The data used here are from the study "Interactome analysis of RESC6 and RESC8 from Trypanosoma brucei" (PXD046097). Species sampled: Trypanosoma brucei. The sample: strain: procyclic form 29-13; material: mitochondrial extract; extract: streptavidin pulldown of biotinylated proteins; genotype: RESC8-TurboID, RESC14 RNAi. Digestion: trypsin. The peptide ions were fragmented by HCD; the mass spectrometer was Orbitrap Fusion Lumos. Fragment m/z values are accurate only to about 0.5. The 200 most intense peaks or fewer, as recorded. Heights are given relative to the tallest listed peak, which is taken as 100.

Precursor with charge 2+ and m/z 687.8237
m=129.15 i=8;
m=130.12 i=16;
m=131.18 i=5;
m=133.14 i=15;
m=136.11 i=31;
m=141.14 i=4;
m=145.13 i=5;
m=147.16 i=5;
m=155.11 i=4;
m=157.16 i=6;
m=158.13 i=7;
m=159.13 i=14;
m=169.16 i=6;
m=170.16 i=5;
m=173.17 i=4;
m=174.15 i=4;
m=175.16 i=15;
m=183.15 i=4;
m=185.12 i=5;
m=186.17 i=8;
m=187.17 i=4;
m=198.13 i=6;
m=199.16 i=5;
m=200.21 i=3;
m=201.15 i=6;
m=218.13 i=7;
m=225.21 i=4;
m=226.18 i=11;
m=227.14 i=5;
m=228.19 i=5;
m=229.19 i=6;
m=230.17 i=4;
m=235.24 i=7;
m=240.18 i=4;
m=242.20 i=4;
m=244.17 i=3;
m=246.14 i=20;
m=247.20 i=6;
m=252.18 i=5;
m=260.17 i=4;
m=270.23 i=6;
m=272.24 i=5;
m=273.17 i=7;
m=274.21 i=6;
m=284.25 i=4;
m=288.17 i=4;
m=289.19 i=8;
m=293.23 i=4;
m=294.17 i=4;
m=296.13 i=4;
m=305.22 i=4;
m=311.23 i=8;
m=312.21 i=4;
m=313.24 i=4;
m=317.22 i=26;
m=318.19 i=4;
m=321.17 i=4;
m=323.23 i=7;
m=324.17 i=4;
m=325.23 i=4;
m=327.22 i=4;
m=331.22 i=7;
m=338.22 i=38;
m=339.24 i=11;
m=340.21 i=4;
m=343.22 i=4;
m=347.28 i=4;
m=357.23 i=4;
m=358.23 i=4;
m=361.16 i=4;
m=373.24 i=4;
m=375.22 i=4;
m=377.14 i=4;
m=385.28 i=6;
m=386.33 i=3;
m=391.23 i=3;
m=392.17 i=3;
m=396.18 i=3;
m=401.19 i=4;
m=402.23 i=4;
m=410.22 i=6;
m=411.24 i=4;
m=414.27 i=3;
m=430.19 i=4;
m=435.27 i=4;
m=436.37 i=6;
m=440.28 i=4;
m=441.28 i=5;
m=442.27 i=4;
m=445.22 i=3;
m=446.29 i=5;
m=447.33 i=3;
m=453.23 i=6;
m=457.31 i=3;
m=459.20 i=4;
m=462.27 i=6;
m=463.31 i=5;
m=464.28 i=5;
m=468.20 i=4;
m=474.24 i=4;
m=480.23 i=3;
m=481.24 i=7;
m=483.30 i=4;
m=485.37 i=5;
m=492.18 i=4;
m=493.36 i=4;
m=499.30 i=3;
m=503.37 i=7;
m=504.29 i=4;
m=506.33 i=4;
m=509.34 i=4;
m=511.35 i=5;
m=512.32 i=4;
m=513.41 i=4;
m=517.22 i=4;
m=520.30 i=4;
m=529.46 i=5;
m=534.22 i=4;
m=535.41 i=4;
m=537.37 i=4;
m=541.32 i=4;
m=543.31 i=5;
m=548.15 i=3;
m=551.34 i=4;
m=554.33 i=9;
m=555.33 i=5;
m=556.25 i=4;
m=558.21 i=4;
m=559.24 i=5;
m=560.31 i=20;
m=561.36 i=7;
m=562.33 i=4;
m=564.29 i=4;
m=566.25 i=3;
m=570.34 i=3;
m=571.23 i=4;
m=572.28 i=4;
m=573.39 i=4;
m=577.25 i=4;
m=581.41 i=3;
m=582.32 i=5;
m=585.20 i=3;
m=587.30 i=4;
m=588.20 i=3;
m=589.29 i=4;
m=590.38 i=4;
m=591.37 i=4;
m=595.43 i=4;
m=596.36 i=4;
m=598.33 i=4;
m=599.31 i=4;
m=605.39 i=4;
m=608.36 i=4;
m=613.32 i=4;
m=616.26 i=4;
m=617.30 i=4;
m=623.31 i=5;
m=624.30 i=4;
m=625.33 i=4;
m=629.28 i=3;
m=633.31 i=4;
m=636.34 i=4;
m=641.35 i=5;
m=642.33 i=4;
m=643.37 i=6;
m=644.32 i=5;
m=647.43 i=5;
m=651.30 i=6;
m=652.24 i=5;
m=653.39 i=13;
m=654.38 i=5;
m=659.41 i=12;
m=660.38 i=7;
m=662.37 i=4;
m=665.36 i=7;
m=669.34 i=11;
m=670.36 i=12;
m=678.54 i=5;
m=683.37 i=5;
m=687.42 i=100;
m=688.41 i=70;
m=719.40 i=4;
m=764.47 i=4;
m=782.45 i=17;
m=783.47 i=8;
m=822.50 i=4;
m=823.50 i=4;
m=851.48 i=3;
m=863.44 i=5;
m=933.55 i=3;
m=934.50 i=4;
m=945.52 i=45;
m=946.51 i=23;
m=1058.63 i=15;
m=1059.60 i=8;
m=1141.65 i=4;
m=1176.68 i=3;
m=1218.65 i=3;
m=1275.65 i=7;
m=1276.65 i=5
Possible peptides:
- VGC(cam)IYEVTDYR (secure, 99%)
Formula: C60H91N15O20S
Calculated monoisotopic mass: 1373.6286 Da
Precursor error: +3.1 ppm
Bond coverage: 10 of 10
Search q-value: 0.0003
Precursor neutral mass: 1373.633 Da
Peak assignments: a2 129.15 | Imm-Y 136.11 | b2 157.16 | y1-NH3 158.13 | y1 175.16 | a3 289.19 | b3 317.22 | y2 338.22 | b4 430.19 | y3-H2O 435.27 | y3 453.23 | y4 554.33 | y5 653.39 | y5 isotope 654.38 | y6 782.45 | y6 isotope 783.47 | y7 945.52 | y7 isotope 946.51 | y8 1058.63 | y8 isotope 1059.60 | y9 1218.65 | y10 1275.65 | y10 isotope 1276.65